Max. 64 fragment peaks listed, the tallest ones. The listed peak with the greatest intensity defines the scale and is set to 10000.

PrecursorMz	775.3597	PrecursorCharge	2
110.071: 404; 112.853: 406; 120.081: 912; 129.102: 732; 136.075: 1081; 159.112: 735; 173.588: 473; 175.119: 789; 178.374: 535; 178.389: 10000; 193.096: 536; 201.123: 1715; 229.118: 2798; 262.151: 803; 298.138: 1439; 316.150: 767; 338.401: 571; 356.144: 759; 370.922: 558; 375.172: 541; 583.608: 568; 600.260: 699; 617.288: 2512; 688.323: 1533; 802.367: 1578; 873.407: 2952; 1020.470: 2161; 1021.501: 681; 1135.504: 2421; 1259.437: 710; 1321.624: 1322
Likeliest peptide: VESVDFANAPEESR, 99%
Modifications: none
Monoisotopic mass: 1548.7056 Da
Share of listed intensity explained: 55%
Bond coverage: 10 of 13
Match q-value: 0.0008
Source protein: Serpin B3 (SERPINB3, P29508)
Protein's organism: Homo sapiens
Observed mass: 1548.705 Da
Cleavage: one end was not made by the enzyme
Peak assignments:
mz,ion
873.407,y8
229.118,b2
617.288,y5
1135.504,y10
1020.470,y9
201.123,a2
802.367,y7
688.323,y6
298.138,b3-H2O
120.081,F immonium
262.151,y2
175.119,y1
316.150,b3
356.144,int(PEE)
600.260,y5-NH3

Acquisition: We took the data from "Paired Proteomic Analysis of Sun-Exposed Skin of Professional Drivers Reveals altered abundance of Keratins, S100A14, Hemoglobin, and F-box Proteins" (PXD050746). Organism(s): Homo sapiens. Sample conditions: material: facial skin (microdermabrasion sample). Digestion enzyme: trypsin. MS instrument: Orbitrap Fusion Lumos | fragmentation: HCD.